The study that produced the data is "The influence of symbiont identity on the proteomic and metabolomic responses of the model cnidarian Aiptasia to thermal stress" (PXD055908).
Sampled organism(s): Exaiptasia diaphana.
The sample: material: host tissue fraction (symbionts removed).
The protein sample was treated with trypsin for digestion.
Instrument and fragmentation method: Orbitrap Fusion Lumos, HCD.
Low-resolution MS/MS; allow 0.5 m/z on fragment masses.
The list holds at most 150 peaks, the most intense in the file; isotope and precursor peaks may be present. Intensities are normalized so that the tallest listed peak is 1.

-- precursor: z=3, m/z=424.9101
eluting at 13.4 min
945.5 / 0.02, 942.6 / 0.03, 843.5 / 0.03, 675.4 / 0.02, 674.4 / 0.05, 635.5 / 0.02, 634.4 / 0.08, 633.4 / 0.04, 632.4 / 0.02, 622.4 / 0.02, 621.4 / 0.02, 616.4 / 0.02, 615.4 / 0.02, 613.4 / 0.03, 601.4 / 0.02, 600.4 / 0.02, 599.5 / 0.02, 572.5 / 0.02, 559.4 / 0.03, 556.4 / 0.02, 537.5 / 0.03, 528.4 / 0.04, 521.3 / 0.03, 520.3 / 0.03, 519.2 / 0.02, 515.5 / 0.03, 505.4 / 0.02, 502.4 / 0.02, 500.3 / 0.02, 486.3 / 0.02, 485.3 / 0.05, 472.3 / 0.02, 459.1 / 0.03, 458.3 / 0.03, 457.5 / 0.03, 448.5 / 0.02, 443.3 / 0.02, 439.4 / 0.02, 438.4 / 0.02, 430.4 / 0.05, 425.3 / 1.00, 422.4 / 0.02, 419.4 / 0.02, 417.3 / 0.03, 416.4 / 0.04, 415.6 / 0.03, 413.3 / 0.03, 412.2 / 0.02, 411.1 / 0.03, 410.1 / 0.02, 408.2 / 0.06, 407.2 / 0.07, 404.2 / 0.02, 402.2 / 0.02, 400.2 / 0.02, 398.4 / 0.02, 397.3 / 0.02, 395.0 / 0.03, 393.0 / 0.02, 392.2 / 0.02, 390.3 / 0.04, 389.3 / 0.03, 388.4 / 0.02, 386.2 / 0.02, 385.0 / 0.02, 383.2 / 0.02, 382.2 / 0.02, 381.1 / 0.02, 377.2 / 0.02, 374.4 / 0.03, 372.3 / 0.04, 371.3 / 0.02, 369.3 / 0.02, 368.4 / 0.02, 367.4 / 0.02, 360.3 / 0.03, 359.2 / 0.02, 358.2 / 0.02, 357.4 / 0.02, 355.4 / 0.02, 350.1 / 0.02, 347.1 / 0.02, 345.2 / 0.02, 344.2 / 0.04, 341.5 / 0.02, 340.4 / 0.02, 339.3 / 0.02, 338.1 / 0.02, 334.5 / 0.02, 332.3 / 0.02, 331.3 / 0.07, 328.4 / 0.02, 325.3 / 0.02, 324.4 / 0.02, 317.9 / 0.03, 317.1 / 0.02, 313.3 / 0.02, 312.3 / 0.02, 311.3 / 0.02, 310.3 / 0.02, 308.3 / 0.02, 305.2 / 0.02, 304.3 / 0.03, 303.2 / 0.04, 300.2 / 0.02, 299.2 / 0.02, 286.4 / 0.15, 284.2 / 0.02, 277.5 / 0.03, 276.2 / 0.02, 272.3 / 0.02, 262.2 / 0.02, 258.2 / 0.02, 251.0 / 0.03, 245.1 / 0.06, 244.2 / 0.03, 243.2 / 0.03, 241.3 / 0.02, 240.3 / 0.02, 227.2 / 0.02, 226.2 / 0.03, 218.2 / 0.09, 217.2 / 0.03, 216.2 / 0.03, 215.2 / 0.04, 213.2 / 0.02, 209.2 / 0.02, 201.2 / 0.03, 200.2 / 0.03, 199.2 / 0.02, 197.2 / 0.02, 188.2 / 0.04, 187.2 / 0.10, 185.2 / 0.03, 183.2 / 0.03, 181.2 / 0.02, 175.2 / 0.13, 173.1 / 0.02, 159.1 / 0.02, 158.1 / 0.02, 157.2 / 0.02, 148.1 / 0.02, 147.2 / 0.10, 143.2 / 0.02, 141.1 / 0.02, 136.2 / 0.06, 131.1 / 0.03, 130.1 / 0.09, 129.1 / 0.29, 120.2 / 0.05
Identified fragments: y1 (147.2) | y2 (218.2) | y3 (331.3) | y4 (430.4) | y5 (559.4) | y6 (674.4) | y9 (945.5) | y10(2+) (537.5) | y11(2+) (601.4) | b2 (200.2) | b3 (328.4) | b4 (443.3) | b5 (500.3) | b6 (599.5) | b8 (843.5) | b8(2+) (422.4) | b9 (942.6) | y1-H2O (129.1) | y3-H2O (313.3) | b2-NH3 (183.2) | b3-H2O (310.3) | y6 13C (675.4)
Match: AKKDGVDEVIAK 0.99
Explained intensity: 18%
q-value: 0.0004
Protein's organism: Exaiptasia diaphana
Residues whose order the peaks leave open: none